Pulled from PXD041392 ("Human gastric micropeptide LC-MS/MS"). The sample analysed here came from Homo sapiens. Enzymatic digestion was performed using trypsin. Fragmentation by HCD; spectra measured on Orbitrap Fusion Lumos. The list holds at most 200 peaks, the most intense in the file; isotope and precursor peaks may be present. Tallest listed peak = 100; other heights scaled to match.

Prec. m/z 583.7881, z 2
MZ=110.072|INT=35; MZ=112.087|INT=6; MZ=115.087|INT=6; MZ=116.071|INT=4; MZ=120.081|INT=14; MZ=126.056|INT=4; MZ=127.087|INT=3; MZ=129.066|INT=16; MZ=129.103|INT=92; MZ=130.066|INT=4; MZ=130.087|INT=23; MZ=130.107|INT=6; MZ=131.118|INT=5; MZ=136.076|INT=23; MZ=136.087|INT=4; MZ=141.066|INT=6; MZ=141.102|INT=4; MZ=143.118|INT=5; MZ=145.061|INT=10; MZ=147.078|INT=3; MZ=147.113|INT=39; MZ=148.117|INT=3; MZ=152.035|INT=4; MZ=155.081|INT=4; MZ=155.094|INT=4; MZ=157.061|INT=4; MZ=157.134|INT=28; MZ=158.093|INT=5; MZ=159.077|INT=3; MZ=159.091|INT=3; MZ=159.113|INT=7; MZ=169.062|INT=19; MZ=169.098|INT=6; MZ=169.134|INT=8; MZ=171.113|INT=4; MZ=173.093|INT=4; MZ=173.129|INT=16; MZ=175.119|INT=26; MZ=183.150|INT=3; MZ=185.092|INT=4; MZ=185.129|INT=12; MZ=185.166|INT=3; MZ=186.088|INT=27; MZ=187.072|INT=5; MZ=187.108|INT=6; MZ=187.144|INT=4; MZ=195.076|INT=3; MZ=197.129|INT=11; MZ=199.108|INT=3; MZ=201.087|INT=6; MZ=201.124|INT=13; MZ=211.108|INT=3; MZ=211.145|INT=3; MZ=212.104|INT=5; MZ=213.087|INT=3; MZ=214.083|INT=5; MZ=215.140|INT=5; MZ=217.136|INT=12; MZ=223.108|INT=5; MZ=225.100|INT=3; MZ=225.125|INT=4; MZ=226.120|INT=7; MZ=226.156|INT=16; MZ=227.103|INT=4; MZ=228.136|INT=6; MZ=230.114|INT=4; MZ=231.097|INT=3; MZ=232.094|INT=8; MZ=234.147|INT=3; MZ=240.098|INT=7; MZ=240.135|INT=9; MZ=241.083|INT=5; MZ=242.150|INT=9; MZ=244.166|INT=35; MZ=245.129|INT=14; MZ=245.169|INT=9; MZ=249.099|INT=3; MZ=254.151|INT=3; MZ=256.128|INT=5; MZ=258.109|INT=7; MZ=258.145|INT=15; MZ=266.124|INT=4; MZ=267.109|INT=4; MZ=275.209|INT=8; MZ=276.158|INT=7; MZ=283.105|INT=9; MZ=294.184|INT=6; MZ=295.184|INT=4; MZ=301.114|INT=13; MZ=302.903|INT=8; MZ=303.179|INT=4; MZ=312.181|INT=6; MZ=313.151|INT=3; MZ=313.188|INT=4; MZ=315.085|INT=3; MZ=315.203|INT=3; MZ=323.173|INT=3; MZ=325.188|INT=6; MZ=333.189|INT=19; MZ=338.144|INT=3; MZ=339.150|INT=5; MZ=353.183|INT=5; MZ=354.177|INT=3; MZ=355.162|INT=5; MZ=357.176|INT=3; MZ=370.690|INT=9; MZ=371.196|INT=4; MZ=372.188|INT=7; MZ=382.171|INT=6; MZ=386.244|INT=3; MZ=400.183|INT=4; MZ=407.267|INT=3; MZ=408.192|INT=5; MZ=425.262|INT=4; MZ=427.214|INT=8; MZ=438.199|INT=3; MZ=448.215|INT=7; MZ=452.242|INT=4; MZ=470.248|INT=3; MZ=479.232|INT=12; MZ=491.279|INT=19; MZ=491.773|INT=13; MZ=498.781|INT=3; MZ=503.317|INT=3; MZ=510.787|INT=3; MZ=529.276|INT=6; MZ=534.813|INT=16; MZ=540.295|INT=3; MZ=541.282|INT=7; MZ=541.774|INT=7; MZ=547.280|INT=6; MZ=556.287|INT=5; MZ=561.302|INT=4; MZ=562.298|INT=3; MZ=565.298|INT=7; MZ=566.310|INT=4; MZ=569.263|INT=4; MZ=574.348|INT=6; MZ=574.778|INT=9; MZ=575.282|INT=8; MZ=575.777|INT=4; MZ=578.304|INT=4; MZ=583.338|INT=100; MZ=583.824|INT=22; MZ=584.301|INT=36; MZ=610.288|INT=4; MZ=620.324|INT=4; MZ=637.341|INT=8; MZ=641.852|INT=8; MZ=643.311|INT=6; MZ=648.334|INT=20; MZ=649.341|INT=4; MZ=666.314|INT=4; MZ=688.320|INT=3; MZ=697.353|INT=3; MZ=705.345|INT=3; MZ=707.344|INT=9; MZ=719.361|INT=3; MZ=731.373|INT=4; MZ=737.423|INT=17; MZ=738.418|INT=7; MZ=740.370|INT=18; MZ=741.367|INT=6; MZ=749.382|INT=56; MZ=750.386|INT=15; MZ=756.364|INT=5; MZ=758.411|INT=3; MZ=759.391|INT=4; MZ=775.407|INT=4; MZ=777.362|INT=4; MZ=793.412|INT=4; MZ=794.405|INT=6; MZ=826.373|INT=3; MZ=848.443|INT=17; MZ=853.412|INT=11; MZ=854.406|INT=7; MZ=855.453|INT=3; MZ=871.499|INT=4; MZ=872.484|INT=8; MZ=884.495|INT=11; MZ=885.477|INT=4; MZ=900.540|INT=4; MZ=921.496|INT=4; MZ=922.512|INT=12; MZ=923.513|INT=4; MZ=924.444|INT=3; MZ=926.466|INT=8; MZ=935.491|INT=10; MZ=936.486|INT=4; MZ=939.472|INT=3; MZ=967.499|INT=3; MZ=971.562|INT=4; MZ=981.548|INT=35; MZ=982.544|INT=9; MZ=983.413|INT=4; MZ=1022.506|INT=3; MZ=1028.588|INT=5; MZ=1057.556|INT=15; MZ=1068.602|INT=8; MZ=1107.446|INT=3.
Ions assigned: y1 +R (175.12) | y3 +GT (333.19) | y4 +D (448.22) | y5 +L (561.30) | y6 +S (648.33) | y7 +T (749.38) | y8 +V (848.44) | y9 +S (935.49) | y10 +S (1022.51) | b2 +SG (145.06) | b3 +S (232.09) | b8 (719.36) | y1-17 (158.09) | y7-18 (731.37) | b3-18 (214.08) | b4-18 (301.11) | b5-18 (400.18) | p-18^2 (574.78) | immonium R-17 (112.09) | p-18^2+i (575.28) | y6+i (649.34) | y7+i (750.39) | y9+i (936.49)
Peptide call: SGSSVTSLDGTR (high, 99%)
Elemental formula: C45H79N15O21 | Calculated monoisotopic mass: 1165.5575 Da | Error: +3.6 ppm | Bonds covered: 9 of 11 | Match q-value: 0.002 | From protein: Protein NDRG1 (NDRG1, Q92597) | Location: 330-341 | Neutral mass: 1165.562 Da